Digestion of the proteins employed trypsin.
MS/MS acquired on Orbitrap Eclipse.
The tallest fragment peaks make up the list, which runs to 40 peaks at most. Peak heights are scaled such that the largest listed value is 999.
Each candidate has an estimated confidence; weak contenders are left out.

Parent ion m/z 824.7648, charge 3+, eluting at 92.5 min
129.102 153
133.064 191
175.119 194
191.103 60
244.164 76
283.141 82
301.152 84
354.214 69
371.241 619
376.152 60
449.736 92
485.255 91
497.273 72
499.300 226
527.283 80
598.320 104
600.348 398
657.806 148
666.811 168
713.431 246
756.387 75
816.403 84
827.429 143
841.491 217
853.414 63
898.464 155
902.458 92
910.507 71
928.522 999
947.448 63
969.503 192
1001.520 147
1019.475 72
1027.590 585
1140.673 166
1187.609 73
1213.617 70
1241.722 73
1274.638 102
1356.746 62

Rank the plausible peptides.
* DGKPVTSAAAAM[Oxidation]DTLVSQLTQPVR: 0.99

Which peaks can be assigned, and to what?
175.119 y1 | 283.141 b3-H2O | 301.152 b3 | 354.214 y3-NH3 | 371.241 y3 | 449.736 b10++ | 485.255 b11++ | 497.273 b5 | 499.300 y4 | 527.283 internal-PVTSAA | 598.320 b6 | 600.348 y5 | 657.806 b14-H2O++ | 666.811 b14++ | 713.431 y6 | 756.387 b8 | 816.403 b17++ | 827.429 b9 | 841.491 y7 | 898.464 b10 | 910.507 y8-H2O | 928.522 y8 | 969.503 b11 | 1027.590 y9 | 1140.673 y10 | 1241.722 y11 | 1356.746 y12
Probable second peptide in the scan: DLM[Oxidation]SWVDRPITETA, 2+, precursor 825.40. Ions: 191.103 y2 | 376.152 b3 | 902.458 y8 | 1187.609 y10 | 1274.638 y11